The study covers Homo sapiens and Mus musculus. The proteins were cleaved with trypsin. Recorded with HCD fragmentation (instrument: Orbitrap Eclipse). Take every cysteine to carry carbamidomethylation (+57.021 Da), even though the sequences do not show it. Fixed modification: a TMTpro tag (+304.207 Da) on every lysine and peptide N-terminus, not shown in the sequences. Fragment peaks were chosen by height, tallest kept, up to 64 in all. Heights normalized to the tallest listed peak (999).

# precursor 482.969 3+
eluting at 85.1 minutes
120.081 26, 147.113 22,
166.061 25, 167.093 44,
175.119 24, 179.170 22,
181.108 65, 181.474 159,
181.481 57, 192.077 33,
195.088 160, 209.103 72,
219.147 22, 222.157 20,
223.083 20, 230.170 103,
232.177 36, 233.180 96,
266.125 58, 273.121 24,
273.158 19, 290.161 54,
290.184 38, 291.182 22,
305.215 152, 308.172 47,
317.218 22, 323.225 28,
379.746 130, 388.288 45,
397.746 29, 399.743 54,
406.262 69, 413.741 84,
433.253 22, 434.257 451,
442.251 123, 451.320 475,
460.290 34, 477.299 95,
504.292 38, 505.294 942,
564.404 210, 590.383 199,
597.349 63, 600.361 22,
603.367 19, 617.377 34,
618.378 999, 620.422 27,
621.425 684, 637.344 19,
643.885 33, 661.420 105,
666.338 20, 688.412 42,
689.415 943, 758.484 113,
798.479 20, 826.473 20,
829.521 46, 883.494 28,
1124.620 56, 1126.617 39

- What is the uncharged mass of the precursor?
  The m/z less the proton mass (1.00728), all multiplied by 3, is 1445.885 Da.

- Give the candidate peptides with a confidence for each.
  Q[Deamidated]ALAHGLK (0.99)

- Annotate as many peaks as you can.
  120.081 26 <?>, 147.113 22 <?>,
166.061 25 <?>, 167.093 44 <internal HG-CO>,
175.119 24 <?>, 179.170 22 <?>,
181.108 65 <internal AH-CO>, 181.474 159 <?>,
181.481 57 <?>, 192.077 33 <?>,
195.088 160 <internal HG>, 209.103 72 <internal AH>,
219.147 22 <?>, 222.157 20 <?>,
223.083 20 <?>, 230.170 103 <?>,
232.177 36 <?>, 233.180 96 <?>,
266.125 58 <internal AHG>, 273.121 24 <?>,
273.158 19 <?>, 290.161 54 <?>,
290.184 38 <?>, 291.182 22 <?>,
305.215 152 <intact tag>, 308.172 47 <internal HGL>,
317.218 22 <?>, 323.225 28 <?>,
379.746 130 <y4++>, 388.288 45 <?>,
397.746 29 <?>, 399.743 54 <?>,
406.262 69 <a1>, 413.741 84 <b5++>,
433.253 22 <?>, 434.257 451 <b1>,
442.251 123 <b6++>, 451.320 475 <y1>,
460.290 34 <?>, 477.299 95 <?>,
504.292 38 <?>, 505.294 942 <b2>,
564.404 210 <y2>, 590.383 199 <a3>,
597.349 63 <?>, 600.361 22 <?>,
603.367 19 <?>, 617.377 34 <?>,
618.378 999 <b3>, 620.422 27 <?>,
621.425 684 <y3>, 637.344 19 <?>,
643.885 33 <?>, 661.420 105 <a4>,
666.338 20 <?>, 688.412 42 <?>,
689.415 943 <b4>, 758.484 113 <y4>,
798.479 20 <a5>, 826.473 20 <b5>,
829.521 46 <y5>, 883.494 28 <b6>,
1124.620 56 <?>, 1126.617 39 <?>